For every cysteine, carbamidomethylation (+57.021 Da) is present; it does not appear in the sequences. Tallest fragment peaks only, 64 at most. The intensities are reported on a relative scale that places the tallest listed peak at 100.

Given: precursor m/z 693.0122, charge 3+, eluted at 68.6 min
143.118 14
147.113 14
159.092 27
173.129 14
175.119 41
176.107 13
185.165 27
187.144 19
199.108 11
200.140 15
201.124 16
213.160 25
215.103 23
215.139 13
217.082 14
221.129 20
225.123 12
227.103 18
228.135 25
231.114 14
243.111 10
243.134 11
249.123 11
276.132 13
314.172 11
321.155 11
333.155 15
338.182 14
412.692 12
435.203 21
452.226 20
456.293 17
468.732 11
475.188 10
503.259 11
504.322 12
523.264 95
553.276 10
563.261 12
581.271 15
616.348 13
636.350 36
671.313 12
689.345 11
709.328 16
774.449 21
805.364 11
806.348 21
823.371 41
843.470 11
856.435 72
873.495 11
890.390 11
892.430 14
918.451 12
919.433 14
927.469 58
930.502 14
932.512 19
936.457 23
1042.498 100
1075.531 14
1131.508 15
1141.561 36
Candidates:
  FTQGFQNIVDAYGIANYR (firm, 99%)
Modifications: none
Elemental formula: C95H137N25O28
Precursor mass error: +4.0 ppm
Explained intensity: 67%
Neutral mass: 2076.015 Da
Annotated peaks:
143.118 14 ?
147.113 14 ?
159.092 27 ?
173.129 14 ?
175.119 41 y1
176.107 13 ?
185.165 27 internal IV-28
187.144 19 ?
199.108 11 ?
200.140 15 internal NI-28
201.124 16 ?
213.160 25 internal IV
215.103 23 internal VD
215.139 13 ?
217.082 14 ?
221.129 20 a2
225.123 12 ?
227.103 18 ?
228.135 25 internal NI
231.114 14 b2-18
243.111 10 internal QN
243.134 11 ?
249.123 11 b2
276.132 13 internal FQ
314.172 11 ?
321.155 11 y2-17
333.155 15 internal QGF
338.182 14 y2
412.692 12 ?
435.203 21 y3-17
452.226 20 y3
456.293 17 ?
468.732 11 ?
475.188 10 ?
503.259 11 internal FQNI
504.322 12 ?
523.264 95 y4
553.276 10 a5
563.261 12 b5-18
581.271 15 b5
616.348 13 ?
636.350 36 y5
671.313 12 ?
689.345 11 ?
709.328 16 b6
774.449 21 ?
805.364 11 b7-18
806.348 21 b7-17
823.371 41 b7
843.470 11 ?
856.435 72 y7
873.495 11 ?
890.390 11 ?
892.430 14 ?
918.451 12 b8-18
919.433 14 b8-17
927.469 58 y8
930.502 14 ?
932.512 19 ?
936.457 23 b8
1042.498 100 y9
1075.531 14 ?
1131.508 15 ?
1141.561 36 y10

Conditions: The enzyme used for digestion was trypsin. Peptides were fragmented with HCD.